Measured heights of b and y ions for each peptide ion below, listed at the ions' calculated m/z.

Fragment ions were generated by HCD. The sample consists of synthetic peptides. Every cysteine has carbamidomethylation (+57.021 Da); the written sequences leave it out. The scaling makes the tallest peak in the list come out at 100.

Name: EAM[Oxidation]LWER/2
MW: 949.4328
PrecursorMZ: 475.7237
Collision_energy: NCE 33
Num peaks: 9
175.119 67 y1
201.087 6 b2
304.162 50 y2
348.122 6 b3
375.684 2 y5²⁺
490.241 100 y3
603.325 77 y4
750.360 13 y5
821.397 3 y6

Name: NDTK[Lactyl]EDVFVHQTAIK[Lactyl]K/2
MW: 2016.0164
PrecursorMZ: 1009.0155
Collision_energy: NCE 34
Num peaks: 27
147.113 15 y1
230.077 37 b2
331.125 18 b3
347.229 100 y2
460.313 20 y3
531.241 9 b4
531.350 16 y4
632.398 24 y5
660.284 10 b5
760.456 22 y6
775.310 15 b6
843.957 3 y13²⁺
874.379 9 b7
894.481 2 y14²⁺
897.515 64 y7
996.584 26 y8
1021.447 6 b8
1120.516 3 b9
1143.652 35 y9
1242.720 15 y10
1257.575 8 b10
1357.747 26 y11
1385.633 4 b11
1486.790 21 y12
1557.718 9 b13
1670.802 7 b14
1686.906 7 y13

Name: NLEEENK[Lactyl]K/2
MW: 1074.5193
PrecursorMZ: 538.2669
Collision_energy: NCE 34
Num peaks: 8
147.113 22 y1
228.134 2 b2
347.229 57 y2
357.177 4 b3
461.272 1 y3
486.219 6 b4
590.314 58 y4
719.357 100 y5

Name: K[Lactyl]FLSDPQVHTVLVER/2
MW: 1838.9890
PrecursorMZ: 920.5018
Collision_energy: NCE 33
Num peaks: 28
175.119 11 y1
304.162 4 y2
348.192 31 b2
403.230 5 y3
427.248 1 y7²⁺
461.276 20 b3
476.782 1 y8²⁺
516.314 9 y4
548.308 2 b4
589.338 27 y10²⁺
615.382 5 y5
646.852 4 y11²⁺
663.335 7 b5
690.367 1 y12²⁺
716.430 13 y6
746.910 5 y13²⁺
820.444 3 y14²⁺
853.489 29 y7
888.446 2 b7
952.557 13 y8
987.515 4 b8
1080.616 4 y9
1124.573 2 b9
1177.669 100 y10
1292.696 13 y11
1379.728 21 y12
1492.812 16 y13
1639.880 2 y14

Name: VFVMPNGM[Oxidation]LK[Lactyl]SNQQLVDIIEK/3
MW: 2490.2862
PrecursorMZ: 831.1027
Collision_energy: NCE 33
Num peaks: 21
147.113 11 y1
247.144 100 b2
276.155 14 y2
346.213 54 b3
389.239 20 y3
477.253 6 b4
502.324 14 y4
617.350 23 y5
716.419 22 y6
745.370 2 b7
829.503 22 y7
831.903 2 b14²⁺
892.406 2 b8
957.562 12 y8
1008.028 8 y17²⁺
1073.548 2 y18²⁺
1085.620 5 y9
1199.663 8 y10
1286.695 18 y11
1486.811 5 y12
1599.895 2 y13

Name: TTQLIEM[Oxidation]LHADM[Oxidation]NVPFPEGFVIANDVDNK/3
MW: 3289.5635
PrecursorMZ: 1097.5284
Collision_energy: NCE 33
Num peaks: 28
147.113 20 y1
203.103 13 b2
261.156 38 y2
331.161 51 b3
376.183 28 y3
388.183 10 y7²⁺
444.245 37 b4
475.251 26 y4
590.278 12 y5
704.321 41 y6
709.352 55 y13²⁺
775.358 98 y7
782.886 23 y14²⁺
815.384 26 b14²⁺
833.407 53 b7
888.442 60 y8
946.491 82 b8
987.511 34 y9
1011.485 45 y18²⁺
1083.550 14 b9
1134.579 15 y10
1191.600 52 y11
1269.614 33 b11
1320.643 18 y12
1417.696 100 y13
1530.693 14 b13
1629.761 37 b14
1661.817 66 y15

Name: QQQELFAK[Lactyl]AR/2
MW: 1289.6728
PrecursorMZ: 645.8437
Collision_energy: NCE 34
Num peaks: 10
175.119 59 y1
246.156 17 y2
257.124 21 b2
332.692 3 y5²⁺
446.272 24 y3
517.309 69 y4
664.378 100 y5
777.462 64 y6
906.504 63 y7
1034.563 83 y8

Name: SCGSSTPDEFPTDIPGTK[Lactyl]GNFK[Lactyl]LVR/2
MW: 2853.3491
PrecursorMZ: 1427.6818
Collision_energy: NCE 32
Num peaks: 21
175.119 16 y1
274.187 4 y2
305.091 3 b3
387.271 12 y3
587.388 2 y4
734.456 3 y5
737.425 4 y12²⁺
905.520 16 y7
967.523 2 y16²⁺
1105.636 4 y8
1138.084 8 y19²⁺
1188.608 1 y20²⁺
1206.684 3 y9
1232.124 1 y21²⁺
1263.706 3 y10
1360.758 100 y11
1473.842 5 y12
1588.869 3 y13
1689.917 3 y14
1786.970 16 y15
1934.038 5 y16

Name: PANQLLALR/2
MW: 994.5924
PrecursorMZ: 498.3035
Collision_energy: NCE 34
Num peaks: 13
169.097 44 b2
175.119 38 y1
283.140 31 b3
288.203 10 y2
359.240 22 y3
411.199 15 b4
472.324 46 y4
524.283 5 b5
585.408 43 y5
637.367 1 b6
713.467 30 y6
827.510 100 y7
898.547 97 y8

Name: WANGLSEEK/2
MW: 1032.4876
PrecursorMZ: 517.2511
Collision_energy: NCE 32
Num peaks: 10
147.113 42 y1
258.124 43 b2
276.155 33 y2
429.188 2 b4
492.230 31 y4
605.314 8 y5
629.304 3 b6
662.336 36 y6
776.378 100 y7
847.416 63 y8

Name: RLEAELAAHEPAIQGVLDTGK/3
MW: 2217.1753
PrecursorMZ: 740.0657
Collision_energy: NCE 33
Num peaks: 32
147.113 32 y1
204.134 9 y2
300.161 3 b5²⁺
305.182 24 y3
356.703 4 b6²⁺
392.222 8 b7²⁺
399.235 4 b3
420.209 8 y4
496.270 48 b9²⁺
533.293 10 y5
549.811 12 y11²⁺
560.791 86 b10²⁺
599.315 12 b5
609.317 13 b11²⁺
632.361 3 y6
644.836 19 b12²⁺
682.862 3 y13²⁺
689.383 17 y7
701.378 8 b13²⁺
712.399 9 b6
765.407 7 b14²⁺
783.436 23 b7
793.918 17 b15²⁺
817.441 11 y8
843.452 9 b16²⁺
854.473 100 b8
930.525 10 y9
957.508 9 b18²⁺
1001.563 10 y10
1098.615 84 y11
1120.575 32 b10
1227.658 14 y12

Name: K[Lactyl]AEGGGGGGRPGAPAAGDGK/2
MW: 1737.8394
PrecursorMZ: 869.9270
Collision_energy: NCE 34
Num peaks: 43
147.113 10 y1
204.134 100 y2
272.160 60 b2
319.161 23 y3
376.183 47 y4
401.203 58 b3
447.220 48 y5
458.225 6 b4
515.246 5 b5
518.257 7 y6
562.776 5 b13²⁺
584.297 4 y14²⁺
612.808 7 y15²⁺
615.310 76 y7
629.289 2 b7
641.318 8 y16²⁺
646.821 6 b15²⁺
669.829 50 y17²⁺
682.339 4 b16²⁺
686.347 6 y8
734.350 66 y18²⁺
768.363 12 b18²⁺
769.869 40 y19²⁺
796.874 6 b19²⁺
840.421 47 y10
899.433 53 b10
996.522 5 y11
1053.507 16 b12
1053.544 16 y12
1110.565 15 y13
1124.544 75 b13
1167.587 22 y14
1221.597 5 b14
1224.608 32 y15
1281.629 34 y16
1292.634 32 b15
1338.651 84 y17
1363.671 35 b16
1420.693 15 b17
1467.693 79 y18
1535.720 70 b18
1538.731 28 y19
1592.741 7 b19